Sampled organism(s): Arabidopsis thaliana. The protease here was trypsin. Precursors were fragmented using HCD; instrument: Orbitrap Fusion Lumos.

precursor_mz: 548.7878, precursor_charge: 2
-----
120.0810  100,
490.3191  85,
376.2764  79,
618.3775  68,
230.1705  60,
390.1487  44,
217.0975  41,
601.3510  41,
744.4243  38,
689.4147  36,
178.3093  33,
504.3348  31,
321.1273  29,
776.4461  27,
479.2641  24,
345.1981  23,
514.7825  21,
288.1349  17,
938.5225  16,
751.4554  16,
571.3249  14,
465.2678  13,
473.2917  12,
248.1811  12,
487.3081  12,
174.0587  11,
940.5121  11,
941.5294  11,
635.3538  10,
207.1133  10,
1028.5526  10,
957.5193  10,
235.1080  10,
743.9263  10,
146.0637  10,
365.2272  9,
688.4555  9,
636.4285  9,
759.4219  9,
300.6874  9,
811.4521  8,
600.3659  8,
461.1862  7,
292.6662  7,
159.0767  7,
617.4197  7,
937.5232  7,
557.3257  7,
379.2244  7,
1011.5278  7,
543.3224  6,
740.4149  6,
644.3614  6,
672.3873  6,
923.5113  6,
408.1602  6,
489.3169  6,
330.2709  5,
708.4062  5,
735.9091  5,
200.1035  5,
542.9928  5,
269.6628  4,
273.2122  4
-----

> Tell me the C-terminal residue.
It is lysine (K).

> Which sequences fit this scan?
{"[+42.0106]-MFSAQNK[+229.1629]": "very strong"}

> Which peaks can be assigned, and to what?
{"120.0810": "immonium F", "146.0637": "a1", "159.0767": "SA internal", "174.0587": "b1", "200.1035": "AQ internal", "207.1133": "FS-CO internal", "217.0975": "FS-H2O internal", "230.1705": "intact tag", "235.1080": "FS internal", "321.1273": "b2", "376.2764": "y1", "390.1487": "b3-H2O", "408.1602": "b3", "461.1862": "b4-H2O", "473.2917": "y2-NH3", "490.3191": "y2", "600.3659": "y3-H2O", "601.3510": "y3-NH3", "618.3775": "y3", "672.3873": "y4-NH3", "689.4147": "y4", "759.4219": "y5-NH3", "776.4461": "y5", "923.5113": "y6"}
Probable second peptide in the scan: [+229.1629]-LREEAEALQK[+229.1629], charge 3, m/z 549.00; its peaks: y2 504.3348, y3 617.4197, y4 688.4555, b6 957.5193, b7 1028.5526